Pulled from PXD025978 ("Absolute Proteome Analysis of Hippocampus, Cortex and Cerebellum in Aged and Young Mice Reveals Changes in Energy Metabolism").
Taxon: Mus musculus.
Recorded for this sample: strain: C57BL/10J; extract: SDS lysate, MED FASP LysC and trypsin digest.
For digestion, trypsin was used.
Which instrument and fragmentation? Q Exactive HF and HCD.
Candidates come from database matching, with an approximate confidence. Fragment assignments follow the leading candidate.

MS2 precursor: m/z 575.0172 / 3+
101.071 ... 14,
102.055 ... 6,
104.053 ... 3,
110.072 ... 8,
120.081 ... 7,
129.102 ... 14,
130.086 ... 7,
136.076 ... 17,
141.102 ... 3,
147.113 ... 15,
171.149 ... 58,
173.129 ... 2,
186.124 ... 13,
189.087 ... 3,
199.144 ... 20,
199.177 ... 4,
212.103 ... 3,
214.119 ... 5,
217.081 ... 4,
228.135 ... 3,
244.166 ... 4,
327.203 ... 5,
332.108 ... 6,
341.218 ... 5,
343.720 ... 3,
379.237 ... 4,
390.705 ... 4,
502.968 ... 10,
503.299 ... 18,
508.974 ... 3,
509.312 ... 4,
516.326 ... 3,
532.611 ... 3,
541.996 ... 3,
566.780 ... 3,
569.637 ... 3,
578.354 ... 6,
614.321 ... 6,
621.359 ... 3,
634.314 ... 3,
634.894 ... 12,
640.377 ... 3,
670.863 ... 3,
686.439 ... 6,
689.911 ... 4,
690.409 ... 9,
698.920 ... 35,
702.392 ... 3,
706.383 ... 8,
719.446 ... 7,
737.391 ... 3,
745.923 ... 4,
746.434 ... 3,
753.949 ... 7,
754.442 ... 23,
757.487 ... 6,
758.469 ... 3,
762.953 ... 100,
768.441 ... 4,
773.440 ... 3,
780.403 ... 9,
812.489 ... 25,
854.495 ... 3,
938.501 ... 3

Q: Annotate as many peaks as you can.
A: y1 +K 147.11; y4 +NRV 516.33; y6++ +GL 343.72; y7++ +A 379.24; y10++ +RLE 578.35; y11++ +L 634.89; y12++ +Q 698.92; y13++ +Q 762.95; y13+++ 508.97; y14++ +V 812.49; y14+++ 542.00; b2 +VV 199.14; b3 +Q 327.20; y1-H2O 129.10; y1-NH3 130.09; y12-NH3++ 690.41; y13-H2O++ 753.95; y13-NH3++ 754.44; a2 171.15; internal VQ 228.14; imm Q 101.07; imm E 102.06; y13+++ M+1 509.31

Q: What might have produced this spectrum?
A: VVQQLRLEAGLNRVK
Reliability: 0.99
Lower-ranked matches: -